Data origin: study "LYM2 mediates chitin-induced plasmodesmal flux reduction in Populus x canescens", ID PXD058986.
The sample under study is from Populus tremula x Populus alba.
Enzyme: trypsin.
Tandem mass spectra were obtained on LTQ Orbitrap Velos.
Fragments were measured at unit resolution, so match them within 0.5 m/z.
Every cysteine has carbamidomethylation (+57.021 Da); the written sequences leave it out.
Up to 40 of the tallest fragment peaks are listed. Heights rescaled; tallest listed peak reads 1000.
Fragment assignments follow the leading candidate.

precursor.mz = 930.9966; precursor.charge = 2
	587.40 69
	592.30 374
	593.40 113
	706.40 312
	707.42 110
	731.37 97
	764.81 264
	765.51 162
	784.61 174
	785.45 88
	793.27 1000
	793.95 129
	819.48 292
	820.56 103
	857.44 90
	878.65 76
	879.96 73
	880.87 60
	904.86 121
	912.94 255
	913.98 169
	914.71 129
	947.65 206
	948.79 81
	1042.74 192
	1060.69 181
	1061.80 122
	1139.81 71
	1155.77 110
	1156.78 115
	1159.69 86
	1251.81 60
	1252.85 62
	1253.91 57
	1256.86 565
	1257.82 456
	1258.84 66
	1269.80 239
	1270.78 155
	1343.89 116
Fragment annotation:
592.30: y5
706.40: y6
819.48: y7
947.65: y8
1060.69: y9
1159.69: y10
1256.86: y11
1343.89: y12
764.81: y14 2+
793.27: y15 2+
914.71: b9
1042.74: b10
1155.77: b11
1269.80: b12
587.40: b6-H2O
1251.81: b12-H2O
1252.85: b12-NH3
593.40: y5 iso1
707.42: y6 iso1
820.56: y7 iso1
948.79: y8 iso1
1061.80: y9 iso1
1253.91: b12-NH3 iso1
1257.82: y11 iso1
1270.78: b12 iso1
Assignment: LYGPSSPVLQLNPSNFK - almost certain, 99%
Calculated monoisotopic mass: 1859.9781 Da; Precursor mass error: +0.3 ppm; Explained intensity: 76%; Bonds covered: 10 of 16; Termini: one end was not made by the enzyme